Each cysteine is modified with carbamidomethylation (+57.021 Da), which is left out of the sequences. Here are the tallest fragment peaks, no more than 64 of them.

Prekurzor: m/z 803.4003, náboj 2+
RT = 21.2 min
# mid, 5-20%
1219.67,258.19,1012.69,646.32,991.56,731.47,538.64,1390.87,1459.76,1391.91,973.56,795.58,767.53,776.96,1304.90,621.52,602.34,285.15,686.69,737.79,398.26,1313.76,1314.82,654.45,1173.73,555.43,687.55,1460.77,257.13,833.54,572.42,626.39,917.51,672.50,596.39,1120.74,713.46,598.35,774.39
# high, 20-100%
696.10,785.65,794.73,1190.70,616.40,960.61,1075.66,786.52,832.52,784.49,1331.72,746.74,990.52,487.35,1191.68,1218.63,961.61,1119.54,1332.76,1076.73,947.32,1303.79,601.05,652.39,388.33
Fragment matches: 388.33 = y3 +IQK | 487.35 = y4 +V | 616.40 = y5 +E | 731.47 = y6 +D | 832.52 = y7 +T | 960.61 = y8 +K | 1075.66 = y9 +D | 538.64 = y9²⁺ | 1190.70 = y10 +D | 1303.79 = y11 +I | 652.39 = y11²⁺ | 1390.87 = y12 +S | 696.10 = y12²⁺ | 746.74 = y13²⁺ +T | 646.32 = b6 | 774.39 = b7 +K | 990.52 = b9 +TD | 1119.54 = b10 +E | 1218.63 = b11 +V | 1331.72 = b12 +I | 1459.76 = b13 +Q | 258.19 = y2-NH3 | 713.46 = y6-H2O | 285.15 = b3-H2O | 398.26 = b4-H2O | 973.56 = b9-NH3 | 1313.76 = b12-H2O | 794.73 = prec-H2O²⁺ | 833.54 = y7+i | 961.61 = y8+i | 991.56 = b9+i | 1076.73 = y9+i | 1191.68 = y10+i | 1219.67 = b11+i | 1304.90 = y11+i | 1314.82 = b12-H2O+i | 1332.76 = b12+i | 1391.91 = y12+i | 1460.77 = b13+i
Interpretation: NTSIDDKTDEVIQK (very high)
Molecular formula: C66H112N18O28 | Matched intensity: 70% | Bonds covered: 13 of 13 | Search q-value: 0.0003 | Taxon: Bacillus subtilis | Neutral mass: 1604.786 Da | Cleavage: one end was not made by the enzyme

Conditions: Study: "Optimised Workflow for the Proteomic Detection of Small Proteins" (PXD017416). The sample analysed here came from Bacillus subtilis subsp. subtilis str. 168. Sample conditions: strain: 168 trp+; material: cells (intracellular proteins); extract: Arg-C digest; method: LTQ Orbitrap Elite, CID. Fragmentation method: CID. The fragment scans are low resolution (about ±0.5 m/z).